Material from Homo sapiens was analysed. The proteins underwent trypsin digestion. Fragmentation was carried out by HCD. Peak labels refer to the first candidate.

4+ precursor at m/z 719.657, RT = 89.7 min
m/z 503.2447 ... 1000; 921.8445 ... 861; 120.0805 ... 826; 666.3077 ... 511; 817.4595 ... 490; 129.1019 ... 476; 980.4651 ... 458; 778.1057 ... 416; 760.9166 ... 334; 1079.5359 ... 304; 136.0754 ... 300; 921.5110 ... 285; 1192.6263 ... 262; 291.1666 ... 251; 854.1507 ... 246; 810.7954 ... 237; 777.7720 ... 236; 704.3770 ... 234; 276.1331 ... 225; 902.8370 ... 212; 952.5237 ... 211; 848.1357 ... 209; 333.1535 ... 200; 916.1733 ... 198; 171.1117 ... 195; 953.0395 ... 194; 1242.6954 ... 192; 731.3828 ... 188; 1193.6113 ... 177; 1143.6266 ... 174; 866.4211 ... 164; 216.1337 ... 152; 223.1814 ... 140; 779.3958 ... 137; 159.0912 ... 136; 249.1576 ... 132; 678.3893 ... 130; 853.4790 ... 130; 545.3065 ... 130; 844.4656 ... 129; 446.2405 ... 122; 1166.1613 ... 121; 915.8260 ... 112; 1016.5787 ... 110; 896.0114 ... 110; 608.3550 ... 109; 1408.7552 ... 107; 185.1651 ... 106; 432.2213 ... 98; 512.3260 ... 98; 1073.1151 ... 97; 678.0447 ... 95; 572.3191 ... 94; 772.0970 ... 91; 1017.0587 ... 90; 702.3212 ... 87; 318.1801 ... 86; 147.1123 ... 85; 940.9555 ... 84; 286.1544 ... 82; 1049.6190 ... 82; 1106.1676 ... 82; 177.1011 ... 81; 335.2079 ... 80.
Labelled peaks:
147.1123: y1
291.1666: y3
503.2447: y5
666.3077: y6
779.3958: y7
866.4211: y8
980.4651: y9
1079.5359: y10
1192.6263: y11
704.3770: y13++
760.9166: y14++
817.4595: y15++
952.5237: y18++
1016.5787: y19++
678.0447: y19+++
1073.1151: y20++
1166.1613: y21++
777.7720: y21+++
810.7954: y22+++
853.4790: y23+++
921.5110: y25+++
171.1117: b2
318.1801: b3
446.2405: b4
545.3065: b5
731.3828: b6
844.4656: b7
1143.6266: b10
572.3191: b10++
1242.6954: b11
678.3893: b12++
129.1019: y1-H2O
216.1337: y2-H2O
276.1331: internal FQ
286.1544: internal VW
333.1535: internal GFQ
432.2213: internal GFQV
120.0805: imm F
136.0754: imm Y
159.0912: imm W
778.1057: y21+++ 13C
921.8445: y25+++ 13C
Leading candidate: LGFQVWLKNGVILSKLVNSLYPDGSK [very high]
Calculated monoisotopic mass: 2874.6008 Da; Share of listed intensity explained: 80%; Cleavages seen: 21 of 25; From protein: Transgelin (TAGLN, Q01995); Position in protein: 50-75; Protein's organism: Homo sapiens